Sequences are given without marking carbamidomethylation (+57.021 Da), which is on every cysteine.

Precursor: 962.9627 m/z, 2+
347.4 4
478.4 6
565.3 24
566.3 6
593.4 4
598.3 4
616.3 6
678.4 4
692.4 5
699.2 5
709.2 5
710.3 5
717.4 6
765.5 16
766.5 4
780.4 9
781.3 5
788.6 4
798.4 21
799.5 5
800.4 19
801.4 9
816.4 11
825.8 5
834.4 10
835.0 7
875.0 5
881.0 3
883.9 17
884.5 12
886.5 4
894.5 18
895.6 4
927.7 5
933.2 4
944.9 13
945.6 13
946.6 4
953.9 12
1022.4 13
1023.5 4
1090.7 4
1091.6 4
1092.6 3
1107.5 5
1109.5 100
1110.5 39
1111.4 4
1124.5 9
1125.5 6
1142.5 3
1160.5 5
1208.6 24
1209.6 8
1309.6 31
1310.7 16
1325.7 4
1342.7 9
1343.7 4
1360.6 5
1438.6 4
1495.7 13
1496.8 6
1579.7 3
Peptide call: ASVGDGETVSQESISMTVK
Confidence: very strong
Also possible: nothing close
Elemental formula: C78H133N21O33S
Calculated mass: 1923.9095 Da
Share of listed intensity explained: 72%
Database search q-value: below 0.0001
Measured neutral mass: 1923.911 Da
Stretches of unproven order: A1-S2, G4-D5, T17-K19
Peak assignments: 347.4 y3; 478.4 y4; 565.3 y5; 678.4 y6; 765.5 y7; 894.5 y8; 1022.4 y9; 1109.5 y10; 1208.6 y11; 1309.6 y12; 1438.6 y13; 1495.7 y14; 834.4 y16++; 883.9 y17++; 616.3 b7; 717.4 b8; 816.4 b9; 1160.5 b12; 1360.6 b14; 1091.6 y10-H2O; 875.0 y17-H2O++; 598.3 b7-H2O; 699.2 b8-H2O; 798.4 b9-H2O; 1142.5 b12-H2O; 1342.7 b14-H2O; 953.9 prec-H2O++; 566.3 y5 13C; 766.5 y7 13C; 799.5 b9-H2O 13C; 895.6 y8 13C; 1023.5 y9 13C; 1110.5 y10 13C; 1209.6 y11 13C; 1310.7 y12 13C; 1496.8 y14 13C

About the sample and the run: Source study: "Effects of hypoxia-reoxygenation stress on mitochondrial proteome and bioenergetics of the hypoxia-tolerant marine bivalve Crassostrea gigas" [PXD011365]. organism=Magallana gigas. Sample details: material: gill mitochondria; extract: phosphoprotein-enriched mitochondrial proteins. Cleavage enzyme: trypsin. Fragment masses are of low resolution, good to about 0.5 m/z.